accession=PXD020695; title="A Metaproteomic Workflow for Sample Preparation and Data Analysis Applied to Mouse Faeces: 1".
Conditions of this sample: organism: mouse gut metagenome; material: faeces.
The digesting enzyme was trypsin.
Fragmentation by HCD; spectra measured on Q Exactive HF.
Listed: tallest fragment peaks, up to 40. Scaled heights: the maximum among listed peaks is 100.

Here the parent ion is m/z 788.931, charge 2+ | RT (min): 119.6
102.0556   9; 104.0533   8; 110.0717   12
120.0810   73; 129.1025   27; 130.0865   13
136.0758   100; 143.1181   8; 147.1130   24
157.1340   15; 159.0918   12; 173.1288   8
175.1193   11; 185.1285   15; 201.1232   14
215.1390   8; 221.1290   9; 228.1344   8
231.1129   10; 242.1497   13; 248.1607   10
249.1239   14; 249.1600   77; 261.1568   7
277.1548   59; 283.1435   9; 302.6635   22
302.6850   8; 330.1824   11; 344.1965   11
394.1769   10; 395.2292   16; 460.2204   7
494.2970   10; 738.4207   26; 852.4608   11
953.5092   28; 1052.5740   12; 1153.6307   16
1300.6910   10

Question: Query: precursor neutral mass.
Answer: The neutral mass is 1575.847 Da, from (m/z − 1.00728) × 2.

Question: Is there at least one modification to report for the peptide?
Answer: No, none to report.

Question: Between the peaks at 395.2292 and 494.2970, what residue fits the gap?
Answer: A gap of 99.0678 fits valine (V), residue mass 99.0684.

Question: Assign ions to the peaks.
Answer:
* 147.11 = y1 +K
* 248.16 = y2 +T
* 395.23 = y3 +F
* 494.30 = y4 +V
* 738.42 = y6 +PF
* 852.46 = y7 +N
* 953.51 = y8 +T
* 1052.57 = y9 +V
* 1153.63 = y10 +T
* 1300.69 = y11 +F
* 277.15 = b2 +LY
* 129.10 = y1-18
* 130.09 = y1-17
* 249.16 = a2
* 173.13 = int(TV-28)
* 201.12 = int(TV)
* 221.13 = int(FT-28)
* 231.11 = int(FT-18)
* 249.12 = int(FT)
* 344.20 = int(PFV)
* 460.22 = int(TNPF)
* 120.08 = immonium F
* 136.08 = immonium Y

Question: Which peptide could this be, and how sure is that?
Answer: LYFTVTNPFVFTK (probable)

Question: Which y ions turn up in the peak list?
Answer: y1, y2, y3, y4, y6, y7, y8, y9, y10 and y11.

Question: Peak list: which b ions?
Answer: b2.